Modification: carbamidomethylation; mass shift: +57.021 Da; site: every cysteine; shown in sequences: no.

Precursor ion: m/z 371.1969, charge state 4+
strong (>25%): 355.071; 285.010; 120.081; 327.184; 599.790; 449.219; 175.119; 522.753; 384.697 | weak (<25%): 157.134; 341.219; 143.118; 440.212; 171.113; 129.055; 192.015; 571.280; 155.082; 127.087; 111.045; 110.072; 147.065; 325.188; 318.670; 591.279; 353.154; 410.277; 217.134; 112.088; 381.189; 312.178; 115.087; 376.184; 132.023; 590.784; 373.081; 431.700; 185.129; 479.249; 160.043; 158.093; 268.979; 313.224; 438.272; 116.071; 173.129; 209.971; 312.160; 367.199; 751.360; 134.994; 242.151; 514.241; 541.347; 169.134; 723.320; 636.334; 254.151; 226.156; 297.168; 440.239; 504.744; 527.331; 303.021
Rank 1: VAIGPFEDGRQHR
Conf.: 99%
Formula: C64H100N22O19 | Calculated monoisotopic mass: 1480.7535 Da | Mass error: +3.4 ppm | Neutral mass: 1480.758 Da
Interpreted peaks:
175.119	y1
312.178	y2
440.239	y3
327.184	y5++
384.697	y6++
449.219	y7++
522.753	y8++
571.280	y9++
381.189	y9+++
599.790	y10++
171.113	b2
341.219	b4
438.272	b5
158.093	y1-NH3
636.334	y5-NH3
318.670	y5-NH3++
751.360	y6-NH3
376.184	y6-NH3++
440.212	y7-H2O++
514.241	y8-NH3++
590.784	y10-H2O++
591.279	y10-NH3++
143.118	a2
313.224	a4
410.277	a5
127.087	int. GP-CO
155.082	int. GP
157.134	int. AI-CO
185.129	int. AI
242.151	int. AIG
479.249	int. GRQH
110.072	imm H
112.088	imm R-NH3
120.081	imm F

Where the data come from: The sample comes from Candidatus Nitrospira inopinata. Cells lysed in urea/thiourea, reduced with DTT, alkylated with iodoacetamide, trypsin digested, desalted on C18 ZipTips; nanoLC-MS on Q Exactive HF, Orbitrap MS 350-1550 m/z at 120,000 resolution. Enzymatic digestion was performed using trypsin. The fragmentation method was HCD, and the measurements were made on Q Exactive HF.